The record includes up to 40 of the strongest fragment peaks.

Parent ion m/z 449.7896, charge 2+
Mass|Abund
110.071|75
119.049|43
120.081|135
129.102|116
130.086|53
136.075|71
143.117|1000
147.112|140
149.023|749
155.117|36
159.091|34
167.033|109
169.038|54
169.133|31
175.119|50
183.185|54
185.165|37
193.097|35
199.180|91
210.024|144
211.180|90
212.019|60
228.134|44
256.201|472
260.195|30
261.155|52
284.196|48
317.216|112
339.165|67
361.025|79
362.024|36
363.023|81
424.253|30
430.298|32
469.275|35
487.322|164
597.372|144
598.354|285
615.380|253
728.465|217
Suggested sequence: [+57.0215]-LLQGLGLK
Confidence in the match: 85%
Alternative assignments: none found
Mods: carbamidomethylation on the N-terminus
Formula: C41H75N11O11
Theoretical neutral mass: 897.5648 Da
Bond coverage: 7 of 7
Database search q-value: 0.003
Source protein: Major vault protein alpha (mvpA, P34118)
Protein's organism: Dictyostelium discoideum
Neutral mass: 897.565 Da
Stretches of unproven order: none
Peak labels: y1-H2O = 129.102, y1-NH3 = 130.086, a1 = 143.117, y1 = 147.112, internal-GLG = 228.134, a2 = 256.201, y2 = 260.195, b2 = 284.196, y3 = 317.216, y4 = 430.298, b4 = 469.275, y5 = 487.322, y6-NH3 = 598.354, y6 = 615.380, y7 = 728.465

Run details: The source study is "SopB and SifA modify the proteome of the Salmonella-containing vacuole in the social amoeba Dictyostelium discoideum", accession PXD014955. Species in the dataset: Dictyostelium discoideum and Salmonella enterica subsp. enterica serovar Typhimurium str. 14028S. Proteolysis was carried out with trypsin. Mass spectrometer Q Exactive, fragmentation HCD.